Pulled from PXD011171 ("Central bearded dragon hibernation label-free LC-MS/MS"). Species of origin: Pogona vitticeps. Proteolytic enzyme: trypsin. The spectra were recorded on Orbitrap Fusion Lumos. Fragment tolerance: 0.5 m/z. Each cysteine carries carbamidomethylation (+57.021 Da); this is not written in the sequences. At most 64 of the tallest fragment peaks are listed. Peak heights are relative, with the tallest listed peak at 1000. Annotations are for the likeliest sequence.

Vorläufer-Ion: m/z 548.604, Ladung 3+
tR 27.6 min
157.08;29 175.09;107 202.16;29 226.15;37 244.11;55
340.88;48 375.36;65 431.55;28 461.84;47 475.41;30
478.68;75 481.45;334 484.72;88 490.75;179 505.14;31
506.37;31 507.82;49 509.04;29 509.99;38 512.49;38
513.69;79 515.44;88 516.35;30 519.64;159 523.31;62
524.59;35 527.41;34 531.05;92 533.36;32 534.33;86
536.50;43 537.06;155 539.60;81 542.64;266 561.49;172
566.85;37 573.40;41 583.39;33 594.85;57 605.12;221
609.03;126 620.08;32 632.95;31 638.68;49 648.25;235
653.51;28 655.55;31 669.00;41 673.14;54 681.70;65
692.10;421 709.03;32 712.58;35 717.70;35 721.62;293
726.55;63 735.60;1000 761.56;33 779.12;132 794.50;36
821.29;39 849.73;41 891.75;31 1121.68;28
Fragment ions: 534.33 (y5), 431.55 (y8^2), 1121.68 (y10), 561.49 (y10^2), 648.25 (y12^2), 692.10 (y13^2), 779.12 (y15^2), 519.64 (y15^3), 523.31 (b6), 244.11 (b3-H2O), 505.14 (b6-H2O), 175.09 (y1 or b2), 484.72 (y14-H2O^3 or b15-H2O^3), 490.75 (b15^3 or y14^3), 605.12 (y11^2 or y6), 735.60 (y14^2 or b15^2), 542.64 (parent-H2O^3)
Putative peptide: SSSSSSPYKKASSQGR (very strong)
Modified residues: none
Calculated monoisotopic mass: 1642.7911 Da
Bond coverage: 6 of 15
Taxon: Pogona vitticeps
Precursor neutral mass: 1642.790 Da
Residues the ladder does not order: P7-Y8, K9-A11, S12-R16